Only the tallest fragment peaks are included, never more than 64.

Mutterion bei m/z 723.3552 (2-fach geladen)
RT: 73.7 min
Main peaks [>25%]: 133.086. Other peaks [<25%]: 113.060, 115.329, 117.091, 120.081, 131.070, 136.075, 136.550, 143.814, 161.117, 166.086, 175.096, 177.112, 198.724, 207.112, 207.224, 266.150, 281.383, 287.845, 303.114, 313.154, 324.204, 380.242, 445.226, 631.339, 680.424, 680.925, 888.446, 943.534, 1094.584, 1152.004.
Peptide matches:
1. FPSVSLQEASSFF	80%
Observed mass: 1444.696 Da
Ion assignments: 166.086 -> y1, 313.154 -> y2, 631.339 -> b6, 888.446 -> b8, 120.081 -> Imm-F

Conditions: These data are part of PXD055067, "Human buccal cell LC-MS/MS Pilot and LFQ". The sample was sourced from Homo sapiens. enzyme=trypsin. The mass spectrometer used was Q Exactive HF-X, with HCD as the fragmentation method.